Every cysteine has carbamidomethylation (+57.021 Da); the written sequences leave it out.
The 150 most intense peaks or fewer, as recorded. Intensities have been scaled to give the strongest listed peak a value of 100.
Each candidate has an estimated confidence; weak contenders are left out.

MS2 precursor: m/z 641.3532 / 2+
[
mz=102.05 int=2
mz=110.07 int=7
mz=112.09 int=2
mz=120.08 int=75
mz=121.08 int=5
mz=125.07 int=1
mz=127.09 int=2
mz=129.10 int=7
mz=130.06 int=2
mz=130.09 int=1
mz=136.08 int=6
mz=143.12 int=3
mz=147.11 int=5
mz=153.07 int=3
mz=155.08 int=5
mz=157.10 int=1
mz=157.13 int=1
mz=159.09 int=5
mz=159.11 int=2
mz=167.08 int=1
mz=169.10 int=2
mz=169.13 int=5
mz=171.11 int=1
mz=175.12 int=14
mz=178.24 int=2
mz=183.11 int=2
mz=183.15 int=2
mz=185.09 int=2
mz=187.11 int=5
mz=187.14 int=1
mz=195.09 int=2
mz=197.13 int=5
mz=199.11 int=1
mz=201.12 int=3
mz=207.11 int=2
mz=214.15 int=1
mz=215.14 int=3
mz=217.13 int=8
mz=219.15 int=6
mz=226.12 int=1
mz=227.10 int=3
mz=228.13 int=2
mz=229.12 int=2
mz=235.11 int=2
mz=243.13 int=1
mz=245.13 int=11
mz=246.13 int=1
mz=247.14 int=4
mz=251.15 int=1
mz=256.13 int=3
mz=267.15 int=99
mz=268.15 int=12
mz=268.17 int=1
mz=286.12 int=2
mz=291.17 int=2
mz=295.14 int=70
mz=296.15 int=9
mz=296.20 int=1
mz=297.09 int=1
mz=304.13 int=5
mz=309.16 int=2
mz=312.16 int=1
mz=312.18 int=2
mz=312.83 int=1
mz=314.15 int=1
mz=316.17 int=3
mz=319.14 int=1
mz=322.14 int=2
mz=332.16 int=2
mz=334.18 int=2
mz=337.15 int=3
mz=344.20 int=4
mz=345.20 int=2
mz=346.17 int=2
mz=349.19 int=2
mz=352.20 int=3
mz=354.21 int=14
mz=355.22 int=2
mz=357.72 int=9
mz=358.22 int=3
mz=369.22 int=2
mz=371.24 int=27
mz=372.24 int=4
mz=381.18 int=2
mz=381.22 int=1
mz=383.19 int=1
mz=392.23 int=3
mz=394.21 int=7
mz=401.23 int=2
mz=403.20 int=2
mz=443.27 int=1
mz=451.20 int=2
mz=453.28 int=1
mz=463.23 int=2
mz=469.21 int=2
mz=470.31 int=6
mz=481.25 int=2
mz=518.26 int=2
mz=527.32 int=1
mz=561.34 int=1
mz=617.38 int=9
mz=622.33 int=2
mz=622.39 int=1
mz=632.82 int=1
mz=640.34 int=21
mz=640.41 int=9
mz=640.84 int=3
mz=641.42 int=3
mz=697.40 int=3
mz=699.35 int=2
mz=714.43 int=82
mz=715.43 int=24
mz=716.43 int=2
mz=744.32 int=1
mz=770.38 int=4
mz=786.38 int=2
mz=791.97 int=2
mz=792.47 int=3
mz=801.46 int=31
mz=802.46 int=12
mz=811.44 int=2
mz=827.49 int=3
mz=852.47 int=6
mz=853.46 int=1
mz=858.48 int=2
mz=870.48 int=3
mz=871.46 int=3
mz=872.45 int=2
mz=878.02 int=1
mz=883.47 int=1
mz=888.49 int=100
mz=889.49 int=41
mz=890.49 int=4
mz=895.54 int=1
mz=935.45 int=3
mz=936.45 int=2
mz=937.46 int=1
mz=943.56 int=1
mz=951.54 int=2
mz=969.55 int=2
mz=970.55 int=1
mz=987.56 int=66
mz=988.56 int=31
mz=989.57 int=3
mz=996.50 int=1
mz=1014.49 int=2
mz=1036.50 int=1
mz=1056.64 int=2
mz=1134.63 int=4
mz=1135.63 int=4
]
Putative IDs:
1. FFVSSPFVPVR (99%)
Mods: none
Calculated mass: 1280.6917 Da
Share of listed intensity explained: 79%
Precursor neutral mass: 1280.692 Da
Explained peaks:
m/z 175.12: y1 +R
m/z 371.24: y3 +PV
m/z 470.31: y4 +V
m/z 617.38: y5 +F
m/z 714.43: y6 +P
m/z 357.72: y6^2
m/z 801.46: y7 +S
m/z 401.23: y7^2
m/z 888.49: y8 +S
m/z 987.56: y9 +V
m/z 1134.63: y10 +F
m/z 295.14: b2 +FF
m/z 394.21: b3 +V
m/z 481.25: b4 +S
m/z 354.21: y3-NH3
m/z 453.28: y4-NH3
m/z 697.40: y6-NH3
m/z 392.23: y7-H2O^2
m/z 870.48: y8-H2O
m/z 871.46: y8-NH3
m/z 969.55: y9-H2O
m/z 463.23: b4-H2O
m/z 267.15: a2
m/z 157.10: SP-CO internal
m/z 159.11: VS-CO internal
m/z 167.08: SP-H2O internal
m/z 169.10: VS-H2O internal
m/z 169.13: VP-CO internal
m/z 185.09: SP internal
m/z 187.11: VS internal
m/z 197.13: VP internal
m/z 217.13: PF-CO internal
m/z 219.15: FV-CO internal
m/z 245.13: PF internal
m/z 247.14: FV internal
m/z 296.20: VPV internal
m/z 314.15: SPF-H2O internal
m/z 316.17: FVS-H2O internal
m/z 332.16: SPF internal
m/z 334.18: FVS internal
m/z 344.20: PFV internal
m/z 443.27: FVPV internal
m/z 112.09: Imm-R-NH3
m/z 120.08: Imm-F
m/z 121.08: Imm-F iso1
m/z 246.13: PF internal iso1
m/z 268.15: a2 iso1
m/z 296.15: b2 iso1
m/z 345.20: PFV internal iso1
m/z 355.22: y3-NH3 iso1
m/z 358.22: y6^2 iso1
m/z 372.24: y3 iso1
m/z 715.43: y6 iso1
m/z 716.43: y6 iso2
m/z 802.46: y7 iso1
m/z 889.49: y8 iso1
m/z 890.49: y8 iso2
m/z 970.55: y9-H2O iso1
m/z 988.56: y9 iso1
m/z 989.57: y9 iso2
m/z 1135.63: y10 iso1

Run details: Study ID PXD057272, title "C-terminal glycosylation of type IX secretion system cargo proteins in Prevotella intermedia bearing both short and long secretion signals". Sample species: Prevotella intermedia ATCC 25611 = DSM 20706. Recorded for this sample: strain: ATCC 25611; medium: brain-heart infusion and tryptic soy broth with hemin, vitamin K and cysteine; time: 24 h growth. Enzyme used for proteolysis: trypsin. Data were collected on Orbitrap Fusion Lumos.